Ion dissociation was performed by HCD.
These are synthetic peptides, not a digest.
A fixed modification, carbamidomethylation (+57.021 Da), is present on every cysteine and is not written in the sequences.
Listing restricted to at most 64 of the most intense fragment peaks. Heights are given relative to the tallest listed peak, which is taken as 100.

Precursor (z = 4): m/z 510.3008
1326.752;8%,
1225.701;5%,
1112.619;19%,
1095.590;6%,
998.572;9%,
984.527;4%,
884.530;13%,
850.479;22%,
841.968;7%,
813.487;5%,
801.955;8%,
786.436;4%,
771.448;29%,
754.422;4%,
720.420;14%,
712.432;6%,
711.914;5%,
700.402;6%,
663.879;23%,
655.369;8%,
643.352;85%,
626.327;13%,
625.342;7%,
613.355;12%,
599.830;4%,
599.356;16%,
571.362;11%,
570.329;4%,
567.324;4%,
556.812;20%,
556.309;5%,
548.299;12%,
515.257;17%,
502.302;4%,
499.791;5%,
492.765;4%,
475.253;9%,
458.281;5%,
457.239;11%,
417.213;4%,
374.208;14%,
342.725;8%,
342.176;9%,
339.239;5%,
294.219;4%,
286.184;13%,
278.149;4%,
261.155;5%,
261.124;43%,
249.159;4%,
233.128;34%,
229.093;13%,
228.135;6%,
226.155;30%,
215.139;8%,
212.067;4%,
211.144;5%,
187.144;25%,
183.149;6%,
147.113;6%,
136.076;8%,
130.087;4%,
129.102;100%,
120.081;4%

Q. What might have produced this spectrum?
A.
* LPKPYITINNLKPRENK, very strong, 99%

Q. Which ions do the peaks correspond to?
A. y1-H2O+ = 129.102, y5+ = 643.352, internal PY = 261.124, internal PY-CO = 233.128, internal PK = 226.155, y6+ = 771.448, internal IT-CO = 187.144, y11++ = 663.879, y14++ = 850.479, y9++ = 556.812, y9+ = 1112.619, b5+ = 599.356, y12++ = 720.420, internal PYI = 374.208, internal NN = 229.093, y5-NH3+ = 626.327, y7+ = 884.530, y9-NH3++ = 548.299, y10++ = 613.355, a5+ = 571.362, internal INN = 342.176, y8+ = 998.572, internal PYIT = 475.253, y13++ = 801.955, y11+ = 1326.752, internal IT = 215.139, y11-NH3++ = 655.369, imm. Y = 136.076, y14-NH3++ = 841.968, y5-H2O+ = 625.342, internal PKPYIT = 700.402, internal IN = 228.135, y9-NH3+ = 1095.590, a2+ = 183.149, y1+ = 147.113, y8++ = 499.791, b3+ = 339.239, y10+ = 1225.701, b7+ = 813.487, y12-NH3++ = 711.914, y2+ = 261.155, b2+ = 211.144, internal KPYI = 502.302, y14+++ = 567.324, y1-NH3+ = 130.087, y6-NH3+ = 754.422

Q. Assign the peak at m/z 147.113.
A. m/z 147.113 represents y1+, namely the last residue (K), charge 1+.

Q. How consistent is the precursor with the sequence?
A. Using the theoretical m/z of 510.3007, one obtains an error of +0.3 ppm.

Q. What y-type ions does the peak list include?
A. y1, y2, y5, y6, y7, y8, y9, y10, y11, y12, y13 and y14.

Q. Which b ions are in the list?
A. b2, b3, b5 and b7.